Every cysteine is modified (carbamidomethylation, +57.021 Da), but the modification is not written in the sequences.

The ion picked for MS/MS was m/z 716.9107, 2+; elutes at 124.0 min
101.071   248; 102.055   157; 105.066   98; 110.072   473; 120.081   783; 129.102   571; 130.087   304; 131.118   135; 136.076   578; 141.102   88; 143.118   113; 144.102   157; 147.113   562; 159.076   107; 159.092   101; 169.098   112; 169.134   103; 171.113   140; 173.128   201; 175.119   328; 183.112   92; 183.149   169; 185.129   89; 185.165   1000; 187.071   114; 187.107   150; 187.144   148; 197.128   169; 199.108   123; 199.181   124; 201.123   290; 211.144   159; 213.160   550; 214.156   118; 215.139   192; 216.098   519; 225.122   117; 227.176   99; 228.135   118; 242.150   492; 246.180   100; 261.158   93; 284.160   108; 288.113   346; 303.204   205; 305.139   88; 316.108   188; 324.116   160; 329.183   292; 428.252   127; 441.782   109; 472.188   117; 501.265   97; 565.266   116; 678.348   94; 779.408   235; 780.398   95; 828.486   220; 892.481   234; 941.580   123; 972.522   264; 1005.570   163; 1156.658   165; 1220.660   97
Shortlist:
- IVSQLLTLM(+15.99)DGVK | 99%
Mods: oxidation on M9; Elemental formula: C63H113N15O20S; Theoretical neutral mass: 1431.8007 Da; Precursor mass error: +4.3 ppm; Explained intensity: 38%; Cleavages seen: 9 of 12; From protein: Transitional endoplasmic reticulum ATPase homolog 1 (cdc-48.1, P54811); Protein positions: 330-342; Taxon: Caenorhabditis elegans; Observed mass: 1431.807 Da
Peak identities: imm(Q) at 101.071; y1-H2O+ at 129.102; y1-NH3+ at 130.087; y1+ at 147.113; a2+ at 185.165; b2+ at 213.160; y2+ at 246.180; y3+ at 303.204; int SQL at 329.183; b4+ at 428.252; y5-CH4SO+ at 501.265; y5+ at 565.266; y6+ at 678.348; y7+ at 779.408; y8-CH4SO+ at 828.486; y8+ at 892.481; y9+ at 1005.570; y11-CH4SO+ at 1156.658; y11+ at 1220.660

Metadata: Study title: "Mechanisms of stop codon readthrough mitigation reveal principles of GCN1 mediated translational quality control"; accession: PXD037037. The study covers Caenorhabditis elegans and Homo sapiens. The protein sample was treated with trypsin for digestion. Measured on Q Exactive HF (HCD).